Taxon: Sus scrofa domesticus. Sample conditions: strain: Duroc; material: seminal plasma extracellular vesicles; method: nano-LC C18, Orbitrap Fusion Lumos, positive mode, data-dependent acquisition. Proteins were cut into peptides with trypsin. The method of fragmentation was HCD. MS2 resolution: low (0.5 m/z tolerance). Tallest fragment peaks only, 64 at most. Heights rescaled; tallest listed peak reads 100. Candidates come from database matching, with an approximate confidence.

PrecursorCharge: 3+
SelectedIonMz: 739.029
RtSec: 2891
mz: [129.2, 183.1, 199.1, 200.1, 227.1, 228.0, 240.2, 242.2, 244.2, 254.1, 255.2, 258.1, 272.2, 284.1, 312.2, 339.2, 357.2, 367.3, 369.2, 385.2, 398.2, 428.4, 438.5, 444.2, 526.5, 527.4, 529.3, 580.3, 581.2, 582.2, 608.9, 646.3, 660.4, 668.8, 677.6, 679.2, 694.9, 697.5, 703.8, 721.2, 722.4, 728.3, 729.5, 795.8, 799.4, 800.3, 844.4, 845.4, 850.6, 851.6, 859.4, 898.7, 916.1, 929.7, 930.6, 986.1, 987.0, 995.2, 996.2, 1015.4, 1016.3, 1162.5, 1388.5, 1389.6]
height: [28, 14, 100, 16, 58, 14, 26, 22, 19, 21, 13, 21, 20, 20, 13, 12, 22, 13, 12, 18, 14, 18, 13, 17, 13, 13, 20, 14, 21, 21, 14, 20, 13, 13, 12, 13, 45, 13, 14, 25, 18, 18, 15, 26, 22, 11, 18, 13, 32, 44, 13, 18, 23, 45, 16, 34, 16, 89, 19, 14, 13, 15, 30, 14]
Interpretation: IIGTLQNSPEFSEAFHC[Carbamidomethyl]HK
P(correct): 99%
Mods: carbamidomethylation on C17
Fragment ions: a2 = 199.1 | y17++ = 995.2 | b2 = 227.1 | y11++ = 694.9 | y17-H2O++ = 986.1 | y11 = 1388.5 | y13++ = 795.8 | y15++ = 916.1 | y6 = 799.4 | y4 = 581.2 | y2 or b3 = 284.1 | y10++ = 646.3 | y5 = 728.3 | b4 = 385.2 | y3 = 444.2 | y9 = 1162.5 | y8 = 1015.4 | y11 isotope = 1389.6 | y14++ = 859.4 | b4-H2O = 367.3 | y6 isotope = 800.3